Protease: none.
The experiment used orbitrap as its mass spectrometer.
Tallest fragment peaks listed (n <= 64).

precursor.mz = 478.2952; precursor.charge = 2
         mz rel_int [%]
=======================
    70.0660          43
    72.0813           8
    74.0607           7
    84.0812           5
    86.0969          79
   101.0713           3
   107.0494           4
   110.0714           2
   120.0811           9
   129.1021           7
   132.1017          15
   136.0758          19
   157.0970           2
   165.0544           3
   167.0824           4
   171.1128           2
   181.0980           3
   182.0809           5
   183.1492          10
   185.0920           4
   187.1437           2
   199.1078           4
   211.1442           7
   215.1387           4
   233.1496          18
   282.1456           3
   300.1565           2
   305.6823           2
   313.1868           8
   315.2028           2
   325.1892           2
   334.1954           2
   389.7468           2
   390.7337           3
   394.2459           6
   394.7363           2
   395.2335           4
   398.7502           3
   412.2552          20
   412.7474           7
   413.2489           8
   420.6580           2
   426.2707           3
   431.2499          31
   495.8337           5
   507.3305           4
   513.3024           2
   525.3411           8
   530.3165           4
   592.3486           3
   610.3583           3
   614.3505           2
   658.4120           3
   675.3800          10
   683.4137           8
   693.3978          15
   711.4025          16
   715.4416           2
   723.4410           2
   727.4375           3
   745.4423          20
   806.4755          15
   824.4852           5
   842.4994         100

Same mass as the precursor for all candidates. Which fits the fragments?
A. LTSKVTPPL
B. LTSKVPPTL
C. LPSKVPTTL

LPSKVPTTL (C). How many b and y ions match? 6 for A, 7 for B and 14 for C.

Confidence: confident
Marked peaks: 842.4994 y(8), 86.0969 imm(L/I), 70.0660 imm(P), 431.2499 y(4), 412.2552 int. PSKV, 745.4423 y(7), 233.1496 y(2), 806.4755 b(8)-H2O, 132.1017 y(1), 183.1492 a(2), 525.3411 b(5), 72.0813 imm(V), 313.1868 int. PSK, 74.0607 imm(T), 211.1442 b(2), 412.7474 b(8) 2+, 824.4852 b(8), 84.0812 imm(K-NH3), 215.1387 y(2)-H2O, 167.0824 int. PS-H2O, 507.3305 b(5)-H2O, 199.1078 int. PT, 185.0920 int. PS, 530.3165 y(5), 610.3583 int. PSKVPT, 426.2707 b(4), 282.1456 int. PTT-H2O, 658.4120 y(6), 727.4375 y(7)-H2O, 181.0980 int. PT-H2O, 157.0970 int. PS-CO, 315.2028 int. SKV, 171.1128 int. PT-CO, 723.4410 b(7), 300.1565 int. PTT, 334.1954 y(3)